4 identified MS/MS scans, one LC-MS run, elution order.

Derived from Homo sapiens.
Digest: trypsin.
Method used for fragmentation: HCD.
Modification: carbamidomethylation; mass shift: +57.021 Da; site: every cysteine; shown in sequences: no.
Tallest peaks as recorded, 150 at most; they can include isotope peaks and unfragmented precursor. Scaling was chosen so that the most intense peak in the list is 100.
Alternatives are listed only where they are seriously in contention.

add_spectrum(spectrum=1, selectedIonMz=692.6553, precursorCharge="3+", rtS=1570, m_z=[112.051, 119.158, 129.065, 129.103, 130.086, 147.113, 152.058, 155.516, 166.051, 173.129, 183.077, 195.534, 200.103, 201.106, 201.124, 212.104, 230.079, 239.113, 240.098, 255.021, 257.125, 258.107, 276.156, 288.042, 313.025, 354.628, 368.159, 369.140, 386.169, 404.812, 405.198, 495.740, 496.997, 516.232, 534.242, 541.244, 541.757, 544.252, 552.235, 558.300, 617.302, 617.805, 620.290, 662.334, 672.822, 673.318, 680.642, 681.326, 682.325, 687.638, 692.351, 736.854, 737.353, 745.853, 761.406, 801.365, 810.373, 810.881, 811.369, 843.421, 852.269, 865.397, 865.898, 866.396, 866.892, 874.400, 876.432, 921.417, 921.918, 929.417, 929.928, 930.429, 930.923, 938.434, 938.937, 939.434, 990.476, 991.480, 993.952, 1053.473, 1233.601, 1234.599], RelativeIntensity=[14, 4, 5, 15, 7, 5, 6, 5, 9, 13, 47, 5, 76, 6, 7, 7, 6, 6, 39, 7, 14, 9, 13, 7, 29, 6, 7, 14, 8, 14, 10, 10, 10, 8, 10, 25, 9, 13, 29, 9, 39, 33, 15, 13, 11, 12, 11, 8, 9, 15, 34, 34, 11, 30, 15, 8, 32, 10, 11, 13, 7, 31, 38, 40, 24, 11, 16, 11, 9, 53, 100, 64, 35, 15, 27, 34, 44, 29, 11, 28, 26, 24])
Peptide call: AQQQEEQGSVNDVKEEEK selected as M+1
ID confidence: fairly confident, 90%
Modifications: none | Bonds covered: 14 of 17 | Observed mass: 2074.944 Da (M+1 peak)
Matched peaks: 929.93: y16-NH3(2+) | 200.10: b2 | 930.43: y16-NH3(2+) iso1 | 183.08: b2-NH3 | 990.48: y8 | 866.40: y15-NH3(2+) iso1 | 240.10: internal-QE-H2O | 617.30: y11(2+) | 865.90: y15-NH3(2+) | 930.92: y16-NH3(2+) iso2 | 939.43: y16(2+) iso2 | 736.85: y13-H2O(2+) | 617.81: y11(2+) iso1 | 810.37: y14(2+) | 865.40: y15-H2O(2+) | 745.85: y13(2+) | 991.48: y8 iso1 | 938.94: y16(2+) iso1 | 1233.60: y11 | 866.89: y15-NH3(2+) iso2 | 1234.60: y11 iso1 | 876.43: y7 | 129.10: y1-H2O | 938.43: y16(2+) | 761.41: y6 | 257.13: internal-QQ | 662.33: y5 | 276.16: y2 | 673.32: y12-NH3(2+) iso1 | 874.40: y15(2+) | 737.35: y13-H2O(2+) iso1 | 993.95: y17-NH3(2+) | 672.82: y12-NH3(2+) | 810.88: y14(2+) iso1 | 405.20: y3 | 495.74: y8(2+) | 534.24: y4 | 258.11: internal-QE | 516.23: y4-H2O | 801.37: y14-H2O(2+) | 386.17: internal-QQE | 681.33: y12(2+) | 368.16: internal-QQE-H2O | 130.09: y1-NH3 | 230.08: internal-ND | 201.11: b2 iso1 | 147.11: y1

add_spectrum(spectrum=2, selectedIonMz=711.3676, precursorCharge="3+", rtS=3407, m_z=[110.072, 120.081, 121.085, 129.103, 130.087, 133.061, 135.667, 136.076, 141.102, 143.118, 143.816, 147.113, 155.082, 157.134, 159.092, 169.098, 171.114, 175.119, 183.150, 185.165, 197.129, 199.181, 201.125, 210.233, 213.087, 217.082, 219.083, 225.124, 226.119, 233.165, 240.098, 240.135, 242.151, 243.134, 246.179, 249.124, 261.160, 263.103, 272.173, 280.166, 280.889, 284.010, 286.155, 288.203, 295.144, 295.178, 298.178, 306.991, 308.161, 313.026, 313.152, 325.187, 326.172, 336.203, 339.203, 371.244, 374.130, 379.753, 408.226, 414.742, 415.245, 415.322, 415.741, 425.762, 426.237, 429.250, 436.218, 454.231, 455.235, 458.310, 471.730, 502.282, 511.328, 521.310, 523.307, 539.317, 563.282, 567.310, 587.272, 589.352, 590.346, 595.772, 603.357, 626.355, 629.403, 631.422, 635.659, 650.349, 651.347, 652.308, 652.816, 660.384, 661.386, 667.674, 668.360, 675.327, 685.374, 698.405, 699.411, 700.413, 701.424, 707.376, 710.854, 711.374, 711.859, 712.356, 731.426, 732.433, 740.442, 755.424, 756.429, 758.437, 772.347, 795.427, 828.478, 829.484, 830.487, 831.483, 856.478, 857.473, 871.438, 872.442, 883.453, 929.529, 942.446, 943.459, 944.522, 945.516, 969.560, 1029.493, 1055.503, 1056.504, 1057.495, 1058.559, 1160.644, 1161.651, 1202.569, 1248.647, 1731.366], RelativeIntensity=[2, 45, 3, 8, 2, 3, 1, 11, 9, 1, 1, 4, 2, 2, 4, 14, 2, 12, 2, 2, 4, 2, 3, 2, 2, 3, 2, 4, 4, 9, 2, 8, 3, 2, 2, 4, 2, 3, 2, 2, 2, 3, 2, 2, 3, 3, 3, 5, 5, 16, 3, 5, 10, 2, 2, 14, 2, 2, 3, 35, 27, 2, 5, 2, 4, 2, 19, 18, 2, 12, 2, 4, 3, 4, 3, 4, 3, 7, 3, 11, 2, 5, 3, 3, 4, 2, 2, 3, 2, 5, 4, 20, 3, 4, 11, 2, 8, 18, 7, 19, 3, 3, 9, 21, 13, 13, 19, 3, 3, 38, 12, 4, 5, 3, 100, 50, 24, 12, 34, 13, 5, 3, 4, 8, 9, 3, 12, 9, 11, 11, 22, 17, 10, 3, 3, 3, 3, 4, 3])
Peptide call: LPQSLSQEGDFTPAAMGLLR selected as M+1
ID confidence: fairly confident, 90%
Modifications: none | Bonds covered: 14 of 19 | Observed mass: 2131.081 Da (M+1 peak)
Matched peaks: 828.48: y8 | 829.48: y8 iso1 | 120.08: imm(F) | 414.74: y8(2+) | 415.25: y8(2+) iso1 | 830.49: y8 iso2 | 1055.50: b10 | 660.38: y6 | 731.43: y7 | 1056.50: b10 iso1 | 175.12: y1 | 831.48: y8 iso3 | 458.31: y4 | 589.35: y5 | 240.14: internal-PAA | 929.53: y9 | 883.45: b8 | 539.32: b5 | 521.31: b5-H2O | 1248.65: y12 | 426.24: b4 | 661.39: y6 iso1 | 511.33: a5 | 1202.57: b11 | 408.23: b4-H2O | 732.43: y7 iso1 | 295.18: y5(2+) | 313.15: internal-PQS | 121.09: imm(F) iso1 | 626.36: b6 | 183.15: a2 | 339.20: b3 | 288.20: y2

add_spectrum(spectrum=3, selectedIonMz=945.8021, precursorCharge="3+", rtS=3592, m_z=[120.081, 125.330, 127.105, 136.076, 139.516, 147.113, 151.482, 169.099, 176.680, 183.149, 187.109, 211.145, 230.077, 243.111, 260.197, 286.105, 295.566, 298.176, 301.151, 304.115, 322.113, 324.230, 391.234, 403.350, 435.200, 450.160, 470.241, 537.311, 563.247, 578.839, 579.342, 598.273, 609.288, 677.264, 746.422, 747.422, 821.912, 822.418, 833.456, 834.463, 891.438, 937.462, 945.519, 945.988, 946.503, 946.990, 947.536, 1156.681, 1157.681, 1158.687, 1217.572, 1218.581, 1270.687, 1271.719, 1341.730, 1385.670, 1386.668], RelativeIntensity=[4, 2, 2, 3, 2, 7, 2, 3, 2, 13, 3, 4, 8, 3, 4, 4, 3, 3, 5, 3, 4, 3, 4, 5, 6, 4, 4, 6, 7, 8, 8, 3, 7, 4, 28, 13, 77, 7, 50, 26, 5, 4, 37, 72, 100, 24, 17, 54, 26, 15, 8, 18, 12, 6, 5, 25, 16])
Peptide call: DNYGLNQDLESESVNPILSPNQFLK selected as M+1
ID confidence: fairly confident, 90%
Modifications: none | Bonds covered: 8 of 24 | Observed mass: 2834.384 Da (M+1 peak)
Matched peaks: 1156.68: y10 | 833.46: y7 | 746.42: y6 | 834.46: y7 iso1 | 1157.68: y10 iso1 | 1158.69: y10 iso2 | 747.42: y6 iso1 | 578.84: y10(2+) | 579.34: y10(2+) iso1 | 230.08: b2 | 147.11: y1 | 563.25: b5 | 301.15: internal-SVN | 450.16: b4 | 286.11: internal-SES-H2O | 260.20: y2 | 120.08: imm(F) | 298.18: internal-LSP | 324.23: internal-PIL | 304.12: internal-SES | 136.08: imm(Y)

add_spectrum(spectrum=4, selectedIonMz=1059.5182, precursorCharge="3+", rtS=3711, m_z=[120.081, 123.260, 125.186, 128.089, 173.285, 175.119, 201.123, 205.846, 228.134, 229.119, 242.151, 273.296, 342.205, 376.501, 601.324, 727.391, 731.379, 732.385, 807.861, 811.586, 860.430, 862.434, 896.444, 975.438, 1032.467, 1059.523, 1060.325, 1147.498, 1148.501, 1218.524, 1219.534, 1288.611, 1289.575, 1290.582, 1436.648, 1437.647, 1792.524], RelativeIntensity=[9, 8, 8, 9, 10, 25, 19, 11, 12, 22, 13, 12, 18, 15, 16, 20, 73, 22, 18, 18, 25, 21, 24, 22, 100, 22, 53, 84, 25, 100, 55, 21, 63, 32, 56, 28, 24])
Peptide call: VEINENTLTGTDIIQVFAADGDEGTNGQVR
ID confidence: fairly confident, 90%
Modifications: none | Precursor mass error: +1.8 ppm | Bonds covered: 11 of 29 | Observed mass: 3175.533 Da
Matched peaks: 1032.47: y10 | 1218.52: y12 | 1147.50: y11 | 731.38: y7 | 1289.58: y13 | 1436.65: y14 | 1219.53: y12 iso1 | 1290.58: y13 iso1 | 1437.65: y14 iso1 | 175.12: y1 | 1148.50: y11 iso1 | 860.43: y8 | 896.44: b8-NH3 | 732.39: y7 iso1 | 1059.52: parent(3+) | 975.44: y9 | 229.12: b2 | 201.12: a2 | 342.21: b3 | 242.15: internal-IQ | 228.13: internal-IN | 120.08: imm(F)